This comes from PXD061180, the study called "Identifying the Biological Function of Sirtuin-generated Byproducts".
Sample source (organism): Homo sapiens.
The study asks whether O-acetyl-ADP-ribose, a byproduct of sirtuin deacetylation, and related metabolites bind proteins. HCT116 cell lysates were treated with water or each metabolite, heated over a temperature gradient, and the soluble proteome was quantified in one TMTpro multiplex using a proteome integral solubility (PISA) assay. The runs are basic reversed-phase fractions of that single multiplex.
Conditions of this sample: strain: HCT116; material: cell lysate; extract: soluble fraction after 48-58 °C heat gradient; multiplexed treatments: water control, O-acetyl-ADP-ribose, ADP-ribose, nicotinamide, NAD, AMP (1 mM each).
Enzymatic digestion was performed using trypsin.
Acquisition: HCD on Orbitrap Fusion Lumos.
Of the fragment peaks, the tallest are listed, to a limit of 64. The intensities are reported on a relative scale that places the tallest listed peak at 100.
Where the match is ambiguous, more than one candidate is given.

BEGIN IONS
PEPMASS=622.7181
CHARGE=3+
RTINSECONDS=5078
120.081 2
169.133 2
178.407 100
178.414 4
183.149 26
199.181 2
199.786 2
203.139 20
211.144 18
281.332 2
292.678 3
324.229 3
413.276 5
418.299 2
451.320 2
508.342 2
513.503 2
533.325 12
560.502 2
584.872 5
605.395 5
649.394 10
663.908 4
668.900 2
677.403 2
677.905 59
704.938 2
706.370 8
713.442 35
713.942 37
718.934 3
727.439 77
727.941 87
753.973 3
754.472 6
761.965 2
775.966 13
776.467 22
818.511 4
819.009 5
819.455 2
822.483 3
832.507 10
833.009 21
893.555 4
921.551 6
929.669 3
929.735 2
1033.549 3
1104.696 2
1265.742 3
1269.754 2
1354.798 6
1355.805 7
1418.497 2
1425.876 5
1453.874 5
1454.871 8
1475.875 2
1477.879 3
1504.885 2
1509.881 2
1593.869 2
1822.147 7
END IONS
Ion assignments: 727.941 -> b11++ isotope; 727.439 -> b11++; 677.905 -> b10++; 776.467 -> b12++ isotope; 203.139 -> y2; 775.966 -> b12++; 533.325 -> b2; 832.507 -> b13++; 649.394 -> b9++; 1454.871 -> b11 isotope; 1355.805 -> b10 isotope; 1354.798 -> b10; 1453.874 -> b11; 413.276 -> y4; 1425.876 -> a11; 584.872 -> b8++; 324.229 -> int. PIL; 418.299 -> b1; 668.900 -> b10-H2O++
Assignment: (tmtpro)-IDLRPVLGEGVPILA (0.99)
Molecular formula: C80[13C]7H149N19[15N]2O23 | Monoisotopic mass: 1865.1311 Da | Error: +0.7 ppm | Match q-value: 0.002 | From protein: Cullin-associated NEDD8-dissociated protein 1 (CAND1, Q86VP6) | Measured neutral mass: 1865.132 Da | Termini: one end was not made by the enzyme